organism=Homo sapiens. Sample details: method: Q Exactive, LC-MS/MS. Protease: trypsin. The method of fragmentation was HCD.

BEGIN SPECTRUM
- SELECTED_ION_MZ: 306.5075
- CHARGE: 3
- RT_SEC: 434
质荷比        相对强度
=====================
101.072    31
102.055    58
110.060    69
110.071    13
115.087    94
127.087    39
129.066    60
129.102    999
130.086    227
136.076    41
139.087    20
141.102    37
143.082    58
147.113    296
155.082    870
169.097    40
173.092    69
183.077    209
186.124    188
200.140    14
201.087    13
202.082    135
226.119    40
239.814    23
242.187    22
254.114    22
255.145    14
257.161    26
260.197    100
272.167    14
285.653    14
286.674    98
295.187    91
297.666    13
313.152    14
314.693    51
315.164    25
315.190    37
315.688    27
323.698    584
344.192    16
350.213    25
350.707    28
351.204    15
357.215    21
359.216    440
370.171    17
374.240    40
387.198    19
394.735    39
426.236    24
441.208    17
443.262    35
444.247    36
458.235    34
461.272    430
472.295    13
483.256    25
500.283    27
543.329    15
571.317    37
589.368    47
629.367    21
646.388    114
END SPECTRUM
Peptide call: EAAGKSNLK, probability 99%
Molecular formula: C38H68N12O14
Organism: Homo sapiens
Order not fixed by the main ion series: none
Matched peaks: 147.11 y1, 260.20 y2, 374.24 y3, 461.27 y4, 589.37 y5, 295.19 y5++, 646.39 y6, 323.70 y6++, 359.22 y7++, 239.81 y7+++, 394.74 y8++, 201.09 b2, 129.10 y1-H2O, 130.09 y1-NH3, 242.19 y2-H2O, 357.22 y3-NH3, 443.26 y4-H2O, 444.25 y4-NH3, 286.67 y5-NH3++, 629.37 y6-NH3, 314.69 y6-H2O++, 350.21 y7-H2O++, 350.71 y7-NH3++, 183.08 b2-H2O, 254.11 b3-H2O, 102.06 a1, 173.09 a2, 101.07 internal-AG-CO, 115.09 internal-AA-CO, 129.07 internal-AG, 143.08 internal-AA, 186.12 internal-GK, 202.08 internal-SN, 257.16 internal-AGK, 315.16 internal-SNL, 344.19 internal-AGKS, 387.20 internal-GKSN